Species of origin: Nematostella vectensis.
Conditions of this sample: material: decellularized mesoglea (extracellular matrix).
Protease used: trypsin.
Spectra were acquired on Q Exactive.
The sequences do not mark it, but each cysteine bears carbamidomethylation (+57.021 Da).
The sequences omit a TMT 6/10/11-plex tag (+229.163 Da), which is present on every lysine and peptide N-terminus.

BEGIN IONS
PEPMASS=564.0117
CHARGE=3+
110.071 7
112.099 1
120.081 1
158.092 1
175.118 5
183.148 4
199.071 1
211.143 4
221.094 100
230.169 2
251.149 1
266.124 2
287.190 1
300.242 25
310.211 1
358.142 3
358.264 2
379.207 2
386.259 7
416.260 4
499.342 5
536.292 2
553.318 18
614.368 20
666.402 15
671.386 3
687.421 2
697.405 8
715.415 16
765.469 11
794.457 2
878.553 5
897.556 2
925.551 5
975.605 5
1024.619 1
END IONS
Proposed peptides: {"GVIDTPLVIHQLR": "99%"}
Modifications: only the fixed ones | Chemical formula: C74[13C]4H133N20[15N]O20 | Theoretical neutral mass: 1689.0140 Da | Mass error: -0.4 ppm | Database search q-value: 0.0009 | Organism: Nematostella vectensis
Interpreted peaks: 110.071: imm H, 158.092: y1-NH3, 175.118: y1, 183.148: int PL-CO, 211.143: int PL, 230.169: intact tag, 251.149: int IH, 266.124: int HQ, 287.190: b1, 310.211: int PLV, 358.264: a2, 379.207: int IHQ, 386.259: b2, 416.260: y3, 499.342: b3, 536.292: y4-NH3, 553.318: y4, 614.368: b4, 666.402: y5, 687.421: a5, 697.405: b5-H2O, 715.415: b5, 765.469: y6, 794.457: b6-H2O, 878.553: y7, 897.556: a7, 925.551: b7, 975.605: y8, 1024.619: b8